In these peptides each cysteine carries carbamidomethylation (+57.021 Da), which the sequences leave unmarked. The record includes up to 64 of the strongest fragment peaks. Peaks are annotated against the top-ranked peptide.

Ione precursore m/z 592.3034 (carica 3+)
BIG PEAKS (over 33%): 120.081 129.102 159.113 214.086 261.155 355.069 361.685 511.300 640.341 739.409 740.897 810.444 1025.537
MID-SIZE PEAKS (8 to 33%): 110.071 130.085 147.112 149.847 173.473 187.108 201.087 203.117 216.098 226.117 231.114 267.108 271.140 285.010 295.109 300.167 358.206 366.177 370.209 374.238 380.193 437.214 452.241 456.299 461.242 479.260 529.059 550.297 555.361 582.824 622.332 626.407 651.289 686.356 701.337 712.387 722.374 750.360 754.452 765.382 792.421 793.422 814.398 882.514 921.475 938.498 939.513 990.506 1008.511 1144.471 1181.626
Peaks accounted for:
147.112: y1+
261.155: y2+
374.238: y3+
511.300: y4+
640.341: y5+
739.409: y6+
370.209: y6++
810.444: y7+
938.498: y8+
1025.537: y9+
1181.626: y11+
712.387: y12++
740.897: y13++
295.109: b2+
651.289: b5+
750.360: b6+
701.337: b12++
129.102: y1-H2O+
130.085: y1-NH3+
622.332: y5-H2O+
722.374: y6-NH3+
793.422: y7-NH3+
921.475: y8-NH3+
461.242: y8-NH3++
1008.511: y9-NH3+
231.114: b2-CH4SO+
159.113: internal-VS-CO
187.108: internal-VS
216.098: internal-SQ
267.108: internal-EH
300.167: internal-GK(gg)
366.177: internal-VEH
380.193: internal-EHI
437.214: internal-AVEH
479.260: internal-VEHI
110.071: H immonium
120.081: F immonium
Ranked matches:
  FM(ox)GK(gg)GVSQAVEHINK, 99%
Formula: C76H123N23O24S
Monoisotopic mass: 1773.8832 Da
Intensity explained: 66%
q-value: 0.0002
Observed mass: 1773.888 Da

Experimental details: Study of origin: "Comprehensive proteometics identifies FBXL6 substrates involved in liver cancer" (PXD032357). This one is from Mus musculus. Sample details: material: liver tissue; health: hepatocellular carcinoma. Cleavage enzyme: trypsin. Setup: Orbitrap Fusion, HCD.